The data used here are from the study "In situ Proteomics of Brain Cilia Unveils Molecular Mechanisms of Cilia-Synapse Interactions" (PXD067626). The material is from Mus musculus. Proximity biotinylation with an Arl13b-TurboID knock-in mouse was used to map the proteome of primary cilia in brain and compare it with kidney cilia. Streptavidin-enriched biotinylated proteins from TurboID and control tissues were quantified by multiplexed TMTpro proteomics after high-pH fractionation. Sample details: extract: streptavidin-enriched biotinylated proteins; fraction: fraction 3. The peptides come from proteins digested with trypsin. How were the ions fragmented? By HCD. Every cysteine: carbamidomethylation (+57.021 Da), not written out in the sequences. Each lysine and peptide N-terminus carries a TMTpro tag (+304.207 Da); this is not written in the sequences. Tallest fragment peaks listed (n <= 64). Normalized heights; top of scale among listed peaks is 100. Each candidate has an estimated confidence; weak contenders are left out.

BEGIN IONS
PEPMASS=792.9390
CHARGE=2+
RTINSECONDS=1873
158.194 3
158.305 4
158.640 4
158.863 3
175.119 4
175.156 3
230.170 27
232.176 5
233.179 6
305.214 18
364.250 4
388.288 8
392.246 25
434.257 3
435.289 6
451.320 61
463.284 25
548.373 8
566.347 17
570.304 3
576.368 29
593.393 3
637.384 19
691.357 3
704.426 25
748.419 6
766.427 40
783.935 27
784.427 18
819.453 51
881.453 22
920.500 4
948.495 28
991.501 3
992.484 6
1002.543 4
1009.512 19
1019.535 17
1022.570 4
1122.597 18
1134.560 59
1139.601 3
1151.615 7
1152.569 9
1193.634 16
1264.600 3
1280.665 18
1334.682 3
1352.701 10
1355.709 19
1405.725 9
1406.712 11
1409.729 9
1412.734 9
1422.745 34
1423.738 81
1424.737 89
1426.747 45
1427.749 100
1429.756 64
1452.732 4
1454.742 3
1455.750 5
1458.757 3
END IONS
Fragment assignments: y(1)+ +K at 451.320, y(2)+ +D at 566.347, y(3)+ +A at 637.384, y(4)+ +E at 766.427, y(5)+ +D at 881.453, y(6)+ +Q at 1009.512, y(7)+ +L at 1122.597, y(8)+ +A at 1193.634, b(1)+ +S at 392.246, b(2)+ +A at 463.284, b(3)+ +L at 576.368, b(4)+ +Q at 704.426, b(5)+ +D at 819.453, b(6)+ +E at 948.495, b(7)+ +A at 1019.535, b(8)+ +D at 1134.560, y(4)-H2O+ at 748.419, y(6)-H2O+ at 991.501, y(6)-NH3+ at 992.484, a(1)+ at 364.250, a(2)+ at 435.289, a(3)+ at 548.373, a(6)+ at 920.500, precursor-H2O++ at 783.935, precursor-NH3++ at 784.427, cleaved tag at 305.214
Match: SALQDEADK (99%)
Formula: C55[13C]14H115N13[15N]4O24
Share of listed intensity explained: 48%
Bond coverage: 8 of 8
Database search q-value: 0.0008
Neutral mass: 1583.863 Da
Stretches of unproven order: none